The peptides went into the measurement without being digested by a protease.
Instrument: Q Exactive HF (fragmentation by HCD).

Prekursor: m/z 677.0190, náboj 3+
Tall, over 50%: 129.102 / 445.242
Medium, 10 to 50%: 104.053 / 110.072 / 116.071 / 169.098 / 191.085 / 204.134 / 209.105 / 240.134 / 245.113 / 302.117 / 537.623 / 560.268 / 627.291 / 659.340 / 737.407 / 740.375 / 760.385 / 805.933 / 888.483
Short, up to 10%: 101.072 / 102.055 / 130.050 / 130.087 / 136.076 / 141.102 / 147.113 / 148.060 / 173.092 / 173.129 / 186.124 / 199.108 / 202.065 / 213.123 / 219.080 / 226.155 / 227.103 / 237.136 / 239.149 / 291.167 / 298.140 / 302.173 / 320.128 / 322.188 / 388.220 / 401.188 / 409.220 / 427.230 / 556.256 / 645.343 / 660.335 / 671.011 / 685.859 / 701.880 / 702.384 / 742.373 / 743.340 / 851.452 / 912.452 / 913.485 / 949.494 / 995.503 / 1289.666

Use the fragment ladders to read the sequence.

Neutral precursor mass: 2028.035 Da, from m/z 677.0190 at charge 3+.

y-ion ladder, read starting at the C-terminus, from H2O plus a proton (19.018):
y1 147.113: +128.095 = K
y2 204.134: +57.021 = G
y3 291.167: +87.033 = S
y4 388.220: +97.053 = P
y5 445.242: +57.022 = G
y6 560.268: +115.026 = D
y7 659.340: +99.072 = V
y8 760.385: +101.045 = T
y9 888.483: +128.098 = K
y ion 1289.666: +401.183 = a stretch that the mass alone does not identify
From the final y ion to the whole peptide (MH+): 739.38 = a stretch that the mass alone does not identify

b ions in order from the N-terminus, measured from a proton (1.007):
b2 219.080: +218.073 = a gap, perhaps A + M(+15.99), or M + S
b3 320.128: +101.048 = T
b5 556.256: +236.128 = a gap, perhaps H + V
b6 627.291: +71.035 = A
b7 740.375: +113.084 = L/I
b9 912.452: +172.077 = a gap, perhaps A + T

From b 912.452, y 888.483 and the neutral mass: 229.11 = a gap, perhaps Q + T

That gives <218.073>T<236.128>AL<172.077><229.11>KTVDGPSGK; these steps do not settle the rest. Any L could be I.

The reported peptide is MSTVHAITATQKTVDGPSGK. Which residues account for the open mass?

218.073 Da is MS, whose residues add up to 218.073.
236.128 Da is VH, whose residues add up to 236.127.
172.077 Da is TA, whose residues add up to 172.085.
229.11 Da is TQ, whose residues add up to 229.106.
Its calculated mass is 2028.031 Da, and the precursor gives 2028.035.

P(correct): 99%
Assignments: 101.072 is immonium Q; 104.053 is immonium M; 110.072 is immonium H; 129.102 is y1-H2O+; 130.087 is y1-NH3+; 147.113 is y1+; 173.092 is internal-TA; 186.124 is y2-H2O+; 191.085 is a2+; 204.134 is y2+; 209.105 is internal-HA; 219.080 is b2+; 237.136 is internal-VH; 291.167 is y3+; 302.117 is b3-H2O+; 320.128 is b3+; 322.188 is internal-HAI; 388.220 is y4+; 401.188 is b4-H2O+; 409.220 is internal-TVHA; 427.230 is y5-H2O+; 445.242 is y5+; 556.256 is b5+; 560.268 is y6+; 627.291 is b6+; 645.343 is y13++; 659.340 is y7+; 671.011 is p-H2O+++; 685.859 is b13++; 701.880 is y14++; 702.384 is y14++ iso1; 737.407 is y15++; 740.375 is b7+; 742.373 is y8-H2O+; 760.385 is y8+; 805.933 is y16++; 888.483 is y9+; 912.452 is b9+; 949.494 is y19++; 995.503 is b10-H2O+; 1289.666 is y13+